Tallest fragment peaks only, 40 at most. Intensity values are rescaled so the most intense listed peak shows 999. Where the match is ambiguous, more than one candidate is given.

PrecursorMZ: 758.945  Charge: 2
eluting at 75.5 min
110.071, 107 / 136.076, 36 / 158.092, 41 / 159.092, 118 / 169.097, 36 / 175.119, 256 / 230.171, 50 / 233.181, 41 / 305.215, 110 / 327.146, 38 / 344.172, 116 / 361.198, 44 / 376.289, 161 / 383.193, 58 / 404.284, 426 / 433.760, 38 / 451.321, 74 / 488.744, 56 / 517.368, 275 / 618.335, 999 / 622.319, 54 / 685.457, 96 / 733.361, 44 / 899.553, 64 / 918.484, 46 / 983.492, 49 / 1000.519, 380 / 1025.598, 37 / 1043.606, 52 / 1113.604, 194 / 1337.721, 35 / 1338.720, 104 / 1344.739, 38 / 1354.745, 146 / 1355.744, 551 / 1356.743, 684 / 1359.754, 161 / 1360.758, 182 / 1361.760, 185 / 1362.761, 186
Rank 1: (tmtpro)-VLPAVDGSIWR (99%)
Chemical formula: C64[13C]7H114N16[15N]2O18
Intensity explained: 56%
Cleavages seen: 8 of 10
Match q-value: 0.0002
Source protein: GDP-fucose transporter 1 (SLC35C1, Q96A29)
Organism: Homo sapiens
Stretches of unproven order: P3-A4, G7-S8
Ion assignments: 158.092: y1-NH3 | 159.092: imm(W) | 169.097: internal PA | 175.119: y1 | 305.215: cleaved tag | 344.172: y2-NH3 | 361.198: y2 | 376.289: a1 | 383.193: internal PAVD | 404.284: b1 | 517.368: b2 | 618.335: y5 | 685.457: b4 | 733.361: y6 | 899.553: b6 | 983.492: y9-NH3 | 1000.519: y9 | 1025.598: b8-H2O | 1043.606: b8 | 1113.604: y10

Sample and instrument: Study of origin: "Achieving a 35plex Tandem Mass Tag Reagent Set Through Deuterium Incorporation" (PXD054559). This one is from Homo sapiens. Recorded for this sample: material: cells. Digest: trypsin. Fragmented using HCD.